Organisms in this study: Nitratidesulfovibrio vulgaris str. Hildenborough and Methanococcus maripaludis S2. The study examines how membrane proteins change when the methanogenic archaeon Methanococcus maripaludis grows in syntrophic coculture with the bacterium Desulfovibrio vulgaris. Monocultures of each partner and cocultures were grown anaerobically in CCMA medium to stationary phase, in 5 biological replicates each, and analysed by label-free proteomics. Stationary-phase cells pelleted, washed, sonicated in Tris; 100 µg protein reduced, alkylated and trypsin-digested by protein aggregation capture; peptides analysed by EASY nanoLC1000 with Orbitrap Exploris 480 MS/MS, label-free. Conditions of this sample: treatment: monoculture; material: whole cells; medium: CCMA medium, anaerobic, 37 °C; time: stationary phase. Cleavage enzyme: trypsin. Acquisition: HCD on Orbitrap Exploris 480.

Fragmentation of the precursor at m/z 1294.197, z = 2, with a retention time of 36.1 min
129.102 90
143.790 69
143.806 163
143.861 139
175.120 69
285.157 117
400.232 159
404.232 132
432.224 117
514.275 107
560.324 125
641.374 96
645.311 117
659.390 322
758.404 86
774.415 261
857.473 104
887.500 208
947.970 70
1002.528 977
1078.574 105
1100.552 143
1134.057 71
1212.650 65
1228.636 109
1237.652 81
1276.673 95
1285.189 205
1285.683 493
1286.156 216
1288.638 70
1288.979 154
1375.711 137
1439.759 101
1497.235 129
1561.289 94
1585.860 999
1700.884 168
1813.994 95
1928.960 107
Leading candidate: IGNFKVDLDPIFKNEVIMNPQR
Assignment confidence: high, 99%
Elemental formula: C117H187N31O33S | Calculated monoisotopic mass: 2586.3628 Da | Bond coverage: 17 of 21 | Source protein: DUF2193 domain-containing protein (MMP0961, Q6LYM9) | Organism: Methanococcus maripaludis
What each peak is: 1585.860 -> y13 | 1002.528 -> b9 | 1285.683 -> parent-17^2 | 659.390 -> b6 | 774.415 -> b7 | 887.500 -> b8 | 1285.189 -> parent-18^2 | 1700.884 -> y14 | 400.232 -> y3 | 1100.552 -> y9 | 1375.711 -> y11 | 404.232 -> a4 | 560.324 -> b5 | 645.311 -> y5 | 432.224 -> b4 | 285.157 -> b3 | 1228.636 -> y10 | 1928.960 -> y16 | 514.275 -> y4 | 1078.574 -> y18^2 | 857.473 -> y7 | 641.374 -> b6-18 | 1813.994 -> y15 | 758.404 -> y6 | 1237.652 -> y21^2 | 175.120 -> y1 | 1212.650 -> b11